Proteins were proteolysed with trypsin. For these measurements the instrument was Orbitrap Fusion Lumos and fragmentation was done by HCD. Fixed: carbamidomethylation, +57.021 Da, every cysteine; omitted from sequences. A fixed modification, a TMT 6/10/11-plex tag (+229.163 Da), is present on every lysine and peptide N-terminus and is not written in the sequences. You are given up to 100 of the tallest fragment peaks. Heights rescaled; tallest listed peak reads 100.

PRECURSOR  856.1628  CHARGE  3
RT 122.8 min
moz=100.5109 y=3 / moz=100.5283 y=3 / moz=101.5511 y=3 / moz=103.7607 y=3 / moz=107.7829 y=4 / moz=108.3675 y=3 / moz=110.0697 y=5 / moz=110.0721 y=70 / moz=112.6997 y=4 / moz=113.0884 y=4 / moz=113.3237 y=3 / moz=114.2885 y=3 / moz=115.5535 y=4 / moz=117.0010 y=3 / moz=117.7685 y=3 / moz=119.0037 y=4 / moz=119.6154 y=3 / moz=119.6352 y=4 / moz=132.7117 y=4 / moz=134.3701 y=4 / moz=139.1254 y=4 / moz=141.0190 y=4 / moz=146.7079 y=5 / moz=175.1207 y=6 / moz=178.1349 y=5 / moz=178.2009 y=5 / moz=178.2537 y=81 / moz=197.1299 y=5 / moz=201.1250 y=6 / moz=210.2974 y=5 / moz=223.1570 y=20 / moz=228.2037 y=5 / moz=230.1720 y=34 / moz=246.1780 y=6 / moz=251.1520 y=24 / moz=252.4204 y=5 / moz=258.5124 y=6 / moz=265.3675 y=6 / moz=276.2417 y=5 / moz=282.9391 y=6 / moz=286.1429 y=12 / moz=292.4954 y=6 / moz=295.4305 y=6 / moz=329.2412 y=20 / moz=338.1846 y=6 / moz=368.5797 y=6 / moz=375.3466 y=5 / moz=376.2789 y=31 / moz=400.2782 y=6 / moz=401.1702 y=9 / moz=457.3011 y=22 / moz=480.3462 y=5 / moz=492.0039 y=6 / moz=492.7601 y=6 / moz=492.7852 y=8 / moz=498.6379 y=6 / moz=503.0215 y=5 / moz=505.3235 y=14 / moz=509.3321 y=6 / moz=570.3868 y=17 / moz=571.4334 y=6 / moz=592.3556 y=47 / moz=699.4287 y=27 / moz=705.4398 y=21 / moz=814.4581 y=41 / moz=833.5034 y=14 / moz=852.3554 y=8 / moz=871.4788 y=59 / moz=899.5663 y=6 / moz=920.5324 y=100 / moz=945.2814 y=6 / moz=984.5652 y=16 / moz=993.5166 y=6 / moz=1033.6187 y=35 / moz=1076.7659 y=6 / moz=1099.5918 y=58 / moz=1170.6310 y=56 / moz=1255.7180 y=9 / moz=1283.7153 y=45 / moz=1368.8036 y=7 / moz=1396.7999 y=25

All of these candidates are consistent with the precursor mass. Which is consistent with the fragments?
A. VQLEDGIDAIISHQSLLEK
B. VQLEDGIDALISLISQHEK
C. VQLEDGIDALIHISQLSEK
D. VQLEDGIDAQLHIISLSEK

Answer: C
Matched b and y ions stand at 13 for A, 13 for B, 18 for C and 13 for D.

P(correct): 0.99
Marked peaks:
  376.2789 y1
  505.3235 y2
  592.3556 y3
  705.4398 y4
  833.5034 y5
  920.5324 y6
  1033.6187 y7
  329.2412 b1
  457.3011 b2
  570.3868 b3
  699.4287 b4
  814.4581 b5
  871.4788 b6
  984.5652 b7
  1099.5918 b8
  1170.6310 b9
  1283.7153 b10
  1396.7999 b11
  1255.7180 a10
  1368.8036 a11
  201.1250 internal IS
  223.1570 internal IH-28
  251.1520 internal IH
  286.1429 internal DGI
  338.1846 internal HIS
  401.1702 internal DGID
  110.0721 imm(H)
  230.1720 whole tag